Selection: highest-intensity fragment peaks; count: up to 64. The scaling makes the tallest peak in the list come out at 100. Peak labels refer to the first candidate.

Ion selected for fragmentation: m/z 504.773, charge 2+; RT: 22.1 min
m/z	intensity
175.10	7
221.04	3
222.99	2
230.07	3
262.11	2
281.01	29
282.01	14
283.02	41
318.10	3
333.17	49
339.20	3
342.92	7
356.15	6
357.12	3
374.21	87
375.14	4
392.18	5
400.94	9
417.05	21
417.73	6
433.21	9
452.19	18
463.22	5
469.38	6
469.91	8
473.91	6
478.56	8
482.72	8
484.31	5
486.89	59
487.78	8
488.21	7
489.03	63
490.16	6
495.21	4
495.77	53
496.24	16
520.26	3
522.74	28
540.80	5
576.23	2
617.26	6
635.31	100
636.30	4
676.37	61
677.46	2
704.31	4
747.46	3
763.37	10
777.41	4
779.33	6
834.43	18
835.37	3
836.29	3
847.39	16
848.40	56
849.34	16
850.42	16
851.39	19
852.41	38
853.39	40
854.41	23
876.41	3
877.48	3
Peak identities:
175.10 y(1) +R
374.21 y(3) +QA
489.03 y(4) +D
392.18 b(1) +(tmtpro)-S
463.22 b(2) +A
520.26 b(3) +G
635.31 b(4) +D
763.37 b(5) +Q
834.43 b(6) +A
356.15 y(3)-H2O
495.77 p-H2O++
375.14 y(3) isotope
490.16 y(4) isotope
636.30 b(4) isotope
835.37 b(6) isotope
Assignment: (tmtpro)-SAGDQAR
P(correct): 0.99
Calculated monoisotopic mass: 1007.5321 Da; Explained intensity: 34%; Source protein: Aldo-keto reductase (KY5_0368, A0A291Q1L5); Observed mass: 1007.531 Da; Stretches of unproven order: none

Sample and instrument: Sample from Streptomyces formicae. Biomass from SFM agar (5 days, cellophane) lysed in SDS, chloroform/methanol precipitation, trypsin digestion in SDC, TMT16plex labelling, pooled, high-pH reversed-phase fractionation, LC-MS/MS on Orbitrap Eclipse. Sample details: material: whole-cell biomass; medium: SFM agar; time: 5 days growth. Enzymatic digestion was performed using trypsin. Precursors were fragmented using CID; instrument: Orbitrap Eclipse. The fragment scans are low resolution (about ±0.5 m/z).